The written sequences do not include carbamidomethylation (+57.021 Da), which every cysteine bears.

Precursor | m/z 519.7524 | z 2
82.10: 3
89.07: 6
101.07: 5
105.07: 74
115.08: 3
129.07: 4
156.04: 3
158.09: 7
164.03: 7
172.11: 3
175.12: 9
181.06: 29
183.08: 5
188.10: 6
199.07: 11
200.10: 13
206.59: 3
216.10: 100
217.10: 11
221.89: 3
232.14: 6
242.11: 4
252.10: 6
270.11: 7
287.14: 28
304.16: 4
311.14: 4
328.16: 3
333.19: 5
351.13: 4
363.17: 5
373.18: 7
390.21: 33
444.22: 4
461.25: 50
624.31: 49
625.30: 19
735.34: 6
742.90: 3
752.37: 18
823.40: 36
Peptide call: SQAQYAGTGR - 99%
Modified residues: none | Calculated monoisotopic mass: 1037.4890 Da | Share of listed intensity explained: 67% | Species: Streptococcus pneumoniae
Assigned peaks: 216.10 -> b2, 461.25 -> y5, 624.31 -> y6, 823.40 -> y8, 390.21 -> y4, 287.14 -> b3, 752.37 -> y7, 200.10 -> int QA, 199.07 -> b2-NH3, 175.12 -> y1, 373.18 -> y4-NH3, 270.11 -> b3-NH3, 158.09 -> y1-NH3, 735.34 -> y7-NH3, 232.14 -> y2, 188.10 -> a2, 101.07 -> imm Q, 333.19 -> y3, 444.22 -> y5-NH3, 129.07 -> int AG, 328.16 -> int QAQ

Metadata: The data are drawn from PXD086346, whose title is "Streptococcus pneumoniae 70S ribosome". The biological source of the sample is Streptococcus pneumoniae TIGR4. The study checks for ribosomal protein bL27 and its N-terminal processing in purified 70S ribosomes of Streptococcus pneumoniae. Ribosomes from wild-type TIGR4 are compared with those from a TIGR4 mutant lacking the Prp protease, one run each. The sample: strain: TIGR4; material: purified 70S ribosome; extract: in-gel trypsin digest, three gel slices. The proteins underwent trypsin digestion. Measurements were performed with Q Exactive HF as the instrument.